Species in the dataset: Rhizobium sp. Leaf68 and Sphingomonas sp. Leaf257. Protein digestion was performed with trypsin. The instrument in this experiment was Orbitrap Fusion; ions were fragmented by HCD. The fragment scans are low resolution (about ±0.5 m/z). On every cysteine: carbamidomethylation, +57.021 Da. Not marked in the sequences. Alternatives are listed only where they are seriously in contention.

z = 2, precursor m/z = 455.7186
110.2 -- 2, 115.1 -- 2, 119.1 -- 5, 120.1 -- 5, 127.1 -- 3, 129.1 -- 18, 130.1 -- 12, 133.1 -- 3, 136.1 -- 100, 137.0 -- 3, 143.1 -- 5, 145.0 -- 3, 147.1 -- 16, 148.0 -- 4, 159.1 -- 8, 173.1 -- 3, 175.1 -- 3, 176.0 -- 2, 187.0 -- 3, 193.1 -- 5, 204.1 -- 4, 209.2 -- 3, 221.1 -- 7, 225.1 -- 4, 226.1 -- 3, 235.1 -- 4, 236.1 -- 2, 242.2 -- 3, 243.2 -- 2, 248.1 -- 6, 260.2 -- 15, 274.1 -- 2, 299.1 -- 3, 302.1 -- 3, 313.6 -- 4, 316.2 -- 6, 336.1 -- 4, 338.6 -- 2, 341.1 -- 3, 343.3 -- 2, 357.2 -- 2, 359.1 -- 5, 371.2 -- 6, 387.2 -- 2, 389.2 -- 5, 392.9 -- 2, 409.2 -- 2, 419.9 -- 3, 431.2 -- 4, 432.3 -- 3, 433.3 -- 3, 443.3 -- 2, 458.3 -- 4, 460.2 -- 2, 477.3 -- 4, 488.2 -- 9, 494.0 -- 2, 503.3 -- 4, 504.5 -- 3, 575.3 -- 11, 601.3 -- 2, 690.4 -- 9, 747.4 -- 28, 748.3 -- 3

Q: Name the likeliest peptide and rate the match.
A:
#1 YGDWELK 0.99

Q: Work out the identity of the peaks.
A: y1-H2O = 129.1, y1 = 147.1, W immonium = 159.1, a2 = 193.1, b2 = 221.1, y2-H2O = 242.2, y2 = 260.2, b3 = 336.1, y3-H2O = 371.2, y3 = 389.2, y4 = 575.3, y5 = 690.4, y6 = 747.4, y6 isotope = 748.3

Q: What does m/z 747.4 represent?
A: mz=747.4; ion=y6; description=the last 6 residues (GDWELK), charge 1+